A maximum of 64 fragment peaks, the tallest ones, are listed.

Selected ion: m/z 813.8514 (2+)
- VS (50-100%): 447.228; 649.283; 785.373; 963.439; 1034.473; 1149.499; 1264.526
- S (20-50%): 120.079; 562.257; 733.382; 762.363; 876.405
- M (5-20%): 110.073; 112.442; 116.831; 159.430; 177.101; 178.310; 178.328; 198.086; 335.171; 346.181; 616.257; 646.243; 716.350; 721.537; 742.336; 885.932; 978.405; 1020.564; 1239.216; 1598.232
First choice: ASGFDDASNISDTGNR (0.99)
Elemental formula: C64H99N21O29; Calculated monoisotopic mass: 1625.6918 Da; Precursor mass error: -2.2 ppm; Cleavages seen: 10 of 15; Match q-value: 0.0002; From protein: Uncharacterized protein (FGENESH: predicted gene_1.258, A0A0K3C6X4); Species: Rhodotorula toruloides
Interpreted peaks: 120.079 imm(F), 198.086 b3-H2O+, 346.181 y3+, 447.228 y4+, 562.257 y5+, 646.243 b7-H2O+, 649.283 y6+, 762.363 y7+, 876.405 y8+, 963.439 y9+, 978.405 b10+, 1034.473 y10+, 1149.499 y11+, 1264.526 y12+

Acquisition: Species in the dataset: Yarrowia lipolytica and Rhodotorula toruloides. The sample: strain: IFO0880; material: cells; method: label-free data-dependent acquisition, Orbitrap Fusion Lumos. The sample was digested using trypsin. Peptides were fragmented with HCD.